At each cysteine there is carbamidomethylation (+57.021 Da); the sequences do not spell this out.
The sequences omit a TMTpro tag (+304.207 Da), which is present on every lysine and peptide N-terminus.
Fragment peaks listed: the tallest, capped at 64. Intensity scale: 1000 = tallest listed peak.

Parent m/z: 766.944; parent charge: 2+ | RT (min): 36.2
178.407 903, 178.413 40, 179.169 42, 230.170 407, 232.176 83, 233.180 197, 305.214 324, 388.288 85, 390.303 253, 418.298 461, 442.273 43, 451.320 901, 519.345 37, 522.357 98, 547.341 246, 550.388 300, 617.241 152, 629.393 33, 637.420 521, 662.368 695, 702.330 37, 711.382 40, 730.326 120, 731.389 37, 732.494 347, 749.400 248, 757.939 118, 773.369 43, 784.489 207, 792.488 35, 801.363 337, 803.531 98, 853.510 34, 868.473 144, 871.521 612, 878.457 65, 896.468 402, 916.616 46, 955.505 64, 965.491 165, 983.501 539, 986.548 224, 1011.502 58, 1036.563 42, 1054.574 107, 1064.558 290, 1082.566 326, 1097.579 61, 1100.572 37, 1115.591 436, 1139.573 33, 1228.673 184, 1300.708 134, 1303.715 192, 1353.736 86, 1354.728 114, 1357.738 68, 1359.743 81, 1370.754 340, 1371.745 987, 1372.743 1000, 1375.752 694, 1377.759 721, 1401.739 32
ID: IEDSFSVK
Certainty: 99%
Mods: only the fixed ones
Explained intensity: 49%
Bond coverage: 7 of 7
Species: Bos taurus
Residues whose order the peaks leave open: none
Peak assignments: 451.320 [y1], 662.368 [b3], 871.521 [y5], 983.501 [b6], 637.420 [y3], 418.298 [b1], 1115.591 [y7], 896.468 [b5], 1082.566 [b7], 305.214 [whole tag], 550.388 [y2], 1064.558 [b7-H2O], 390.303 [a1], 749.400 [b4], 547.341 [b2], 986.548 [y6], 784.489 [y4], 965.491 [b6-H2O], 868.473 [a5], 757.939 [p-H2O²⁺], 1054.574 [a7], 878.457 [b5-H2O], 955.505 [a6], 1097.579 [y7-H2O], 731.389 [b4-H2O], 519.345 [a2], 853.510 [y5-H2O]

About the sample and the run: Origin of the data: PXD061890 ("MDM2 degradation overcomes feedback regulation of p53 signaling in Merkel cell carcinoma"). Taxonomy: Homo sapiens. enzyme=trypsin. Fragmentation was carried out by HCD, with Orbitrap Fusion Lumos as the instrument.